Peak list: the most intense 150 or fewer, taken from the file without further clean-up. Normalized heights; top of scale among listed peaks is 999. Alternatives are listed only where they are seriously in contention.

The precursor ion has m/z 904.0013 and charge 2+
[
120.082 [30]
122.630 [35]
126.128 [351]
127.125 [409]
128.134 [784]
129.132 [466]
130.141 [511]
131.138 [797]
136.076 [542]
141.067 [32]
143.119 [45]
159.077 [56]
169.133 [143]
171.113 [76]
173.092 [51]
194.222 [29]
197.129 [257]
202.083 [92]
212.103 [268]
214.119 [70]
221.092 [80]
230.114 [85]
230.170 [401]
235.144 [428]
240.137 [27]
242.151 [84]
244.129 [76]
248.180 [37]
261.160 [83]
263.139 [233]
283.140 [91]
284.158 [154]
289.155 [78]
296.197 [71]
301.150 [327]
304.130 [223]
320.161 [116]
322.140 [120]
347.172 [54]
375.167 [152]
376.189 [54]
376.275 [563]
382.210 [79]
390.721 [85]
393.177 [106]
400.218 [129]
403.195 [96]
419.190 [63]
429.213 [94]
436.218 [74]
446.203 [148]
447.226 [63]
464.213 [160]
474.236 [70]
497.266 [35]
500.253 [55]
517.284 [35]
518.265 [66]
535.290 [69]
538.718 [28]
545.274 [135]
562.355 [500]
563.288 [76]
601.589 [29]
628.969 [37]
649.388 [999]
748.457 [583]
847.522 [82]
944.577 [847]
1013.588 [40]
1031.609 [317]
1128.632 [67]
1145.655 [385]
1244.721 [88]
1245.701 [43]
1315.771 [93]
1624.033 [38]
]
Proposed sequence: VYGTAAVNSPVVSWK[TMT6plex]
Estimated probability: 0.99
Also possible: nothing close
Modified residues: a TMT 6/10/11-plex tag on K15; Precursor error: +0.1 ppm; Bond coverage: 11 of 14; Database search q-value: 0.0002; Taxon: Mus musculus
Peak assignments: 376.28: y_1; 562.36: y_2; 649.39: y_3; 748.46: y_4; 847.52: y_5; 944.58: y_6; 1031.61: y_7; 1145.66: y_8; 1244.72: y_9; 263.14: b_2; 320.16: b_3; 563.29: b_6; 1128.63: y_8-17; 403.20: b_4-18; 474.24: b_5-18; 545.27: b_6-18; 235.14: a_2; 535.29: a_6; 141.07: GT-18 internal; 143.12: AV-28 internal; 159.08: GT internal; 169.13: PV-28 internal; 171.11: AV internal; 173.09: TA internal; 197.13: PV internal; 202.08: NS internal; 212.10: GTA-18 internal; 214.12: VN internal; 221.09: YG internal; 230.11: GTA internal; 242.15: AAV internal; 244.13: TAA internal; 283.14: VNS-18 internal; 296.20: PVV internal; 301.15: VNS internal; 304.13: YGT-18 internal; 322.14: YGT internal; 393.18: YGTA internal; 136.08: immonium Y; 230.17: cleaved tag; 126.13: tag reporter; 127.13: tag reporter; 128.13: tag reporter; 129.13: tag reporter; 130.14: tag reporter; 131.14: tag reporter

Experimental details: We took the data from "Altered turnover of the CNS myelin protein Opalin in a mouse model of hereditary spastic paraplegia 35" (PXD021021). Sample species: Mus musculus. Recorded for this sample: material: brain myelin; mixed conditions: wild type and FA2H knockout at 6, 13 and 17 months. The digesting enzyme was trypsin. Acquired on LTQ Orbitrap Velos. The peak lists were processed by MaxQuant, which moves fragments of known charge to their 1+ m/z.